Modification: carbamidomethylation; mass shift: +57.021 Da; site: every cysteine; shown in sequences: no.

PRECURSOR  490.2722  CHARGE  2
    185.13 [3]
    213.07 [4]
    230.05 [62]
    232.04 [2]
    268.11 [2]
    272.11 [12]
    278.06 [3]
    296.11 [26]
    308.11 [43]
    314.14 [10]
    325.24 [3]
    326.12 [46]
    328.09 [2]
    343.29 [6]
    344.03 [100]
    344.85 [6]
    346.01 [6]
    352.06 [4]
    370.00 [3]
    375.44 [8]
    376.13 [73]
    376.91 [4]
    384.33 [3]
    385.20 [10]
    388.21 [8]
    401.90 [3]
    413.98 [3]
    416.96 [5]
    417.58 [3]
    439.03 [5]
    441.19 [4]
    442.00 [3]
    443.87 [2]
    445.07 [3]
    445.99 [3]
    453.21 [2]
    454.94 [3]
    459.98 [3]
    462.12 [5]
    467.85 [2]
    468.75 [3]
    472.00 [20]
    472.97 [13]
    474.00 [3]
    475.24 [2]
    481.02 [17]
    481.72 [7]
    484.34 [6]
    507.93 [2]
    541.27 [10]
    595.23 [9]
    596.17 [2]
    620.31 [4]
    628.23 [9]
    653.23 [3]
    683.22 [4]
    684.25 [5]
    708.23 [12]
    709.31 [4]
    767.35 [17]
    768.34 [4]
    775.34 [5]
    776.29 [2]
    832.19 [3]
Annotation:
| m/z | ion |
|---|---|
| 272.11 | y2 +PR |
| 385.20 | y3 +I |
| 484.34 | y4 +V |
| 541.27 | y5 +G |
| 628.23 | y6 +S |
| 775.34 | y7 +F |
| 388.21 | y7++ |
| 352.06 | b3 +GFF |
| 595.23 | b6 +SGV |
| 708.23 | b7 +I |
| 481.02 | parent-H2O++ |
| 596.17 | b6 13C |
| 709.31 | b7 13C |
| 776.29 | y7 13C |
Top hit: GFFSGVIPR
Reliability: 90%
Monoisotopic mass: 978.5287 Da
Backbone bonds with an ion: 6 of 8
Protein: 1,4-alpha-glucan branching enzyme GlgB (glgB, Q8X6X6)
Position in protein: 67-75
Measured neutral mass: 978.530 Da
Order taken from the database: G1-F2, P8-R9

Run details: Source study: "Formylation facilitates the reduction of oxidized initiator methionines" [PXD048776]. Sample: Escherichia coli. enzyme=trypsin. The experiment used CID for fragmentation. Low-resolution MS/MS; allow 0.5 m/z on fragment masses.